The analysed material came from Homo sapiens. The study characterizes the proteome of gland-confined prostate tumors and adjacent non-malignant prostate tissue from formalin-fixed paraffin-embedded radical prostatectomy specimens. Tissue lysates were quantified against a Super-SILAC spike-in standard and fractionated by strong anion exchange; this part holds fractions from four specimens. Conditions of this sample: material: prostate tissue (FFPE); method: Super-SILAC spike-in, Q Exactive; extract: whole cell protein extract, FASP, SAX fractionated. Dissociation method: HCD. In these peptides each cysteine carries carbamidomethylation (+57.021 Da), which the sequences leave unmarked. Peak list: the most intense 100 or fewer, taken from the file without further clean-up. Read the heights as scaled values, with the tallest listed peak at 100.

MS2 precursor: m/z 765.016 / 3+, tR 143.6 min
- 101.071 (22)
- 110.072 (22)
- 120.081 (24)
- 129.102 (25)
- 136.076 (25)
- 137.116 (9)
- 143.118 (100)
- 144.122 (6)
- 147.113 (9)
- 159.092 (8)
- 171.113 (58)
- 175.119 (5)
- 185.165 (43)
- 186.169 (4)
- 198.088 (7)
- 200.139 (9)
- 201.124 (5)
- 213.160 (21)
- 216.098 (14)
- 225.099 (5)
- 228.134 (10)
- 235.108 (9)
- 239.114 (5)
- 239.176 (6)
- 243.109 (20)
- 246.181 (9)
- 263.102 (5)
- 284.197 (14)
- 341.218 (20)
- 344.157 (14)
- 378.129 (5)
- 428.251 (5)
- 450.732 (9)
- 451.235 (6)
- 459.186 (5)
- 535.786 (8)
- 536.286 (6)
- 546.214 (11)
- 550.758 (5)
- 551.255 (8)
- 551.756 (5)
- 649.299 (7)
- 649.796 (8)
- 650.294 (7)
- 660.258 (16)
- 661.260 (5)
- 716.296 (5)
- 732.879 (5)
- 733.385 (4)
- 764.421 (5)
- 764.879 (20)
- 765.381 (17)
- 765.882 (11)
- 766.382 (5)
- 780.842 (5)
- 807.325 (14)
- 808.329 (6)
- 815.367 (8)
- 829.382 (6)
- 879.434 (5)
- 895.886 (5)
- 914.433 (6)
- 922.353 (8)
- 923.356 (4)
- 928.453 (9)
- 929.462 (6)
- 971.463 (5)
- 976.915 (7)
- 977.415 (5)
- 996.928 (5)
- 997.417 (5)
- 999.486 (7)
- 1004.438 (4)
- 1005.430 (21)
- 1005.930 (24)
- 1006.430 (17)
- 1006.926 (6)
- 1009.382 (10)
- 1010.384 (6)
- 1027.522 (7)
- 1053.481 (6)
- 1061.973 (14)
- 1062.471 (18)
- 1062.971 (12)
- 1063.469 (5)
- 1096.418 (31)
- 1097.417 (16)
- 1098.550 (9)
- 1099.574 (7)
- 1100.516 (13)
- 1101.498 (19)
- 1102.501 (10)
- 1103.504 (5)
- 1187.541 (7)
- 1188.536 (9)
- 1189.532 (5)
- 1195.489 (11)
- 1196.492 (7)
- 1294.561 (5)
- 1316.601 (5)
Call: GILGYTEHQVVSSDFNSDTHS
Confidence: 99%
Elemental formula: C98H145N27O37; Monoisotopic mass: 2292.0295 Da; Bond coverage: 14 of 20; Observed mass: 2292.026 Da
Ion assignments: 101.07: Q immonium; 110.07: H immonium; 120.08: F immonium; 136.08: Y immonium; 143.12: a_2; 144.12: a_2 isotope; 171.11: b_2; 200.14: int(QV-CO); 225.10: y_2-H2O; 228.13: int(QV); 235.11: int(DF-CO); 239.11: int(TH); 243.11: y_2; 263.10: int(DF); 284.20: b_3; 341.22: b_4; 344.16: y_3; 459.19: y_4; 546.21: y_5; 660.26: y_6; 661.26: y_6 isotope; 807.33: y_7; 808.33: y_7 isotope; 922.35: y_8; 923.36: y_8 isotope; 976.92: y_17(2+); 977.42: y_17(2+) isotope; 996.93: y_18-NH3(2+); 999.49: b_9; 1005.43: y_18(2+); 1005.93: y_18(2+) isotope; 1006.43: y_18(2+) 2nd isotope; 1006.93: y_18(2+) 3rd isotope; 1009.38: y_9; 1010.38: y_9 isotope; 1061.97: y_19(2+); 1062.47: y_19(2+) isotope; 1062.97: y_19(2+) 2nd isotope; 1063.47: y_19(2+) 3rd isotope; 1096.42: y_10; 1097.42: y_10 isotope; 1098.55: b_10; 1195.49: y_11; 1196.49: y_11 isotope; 1294.56: y_12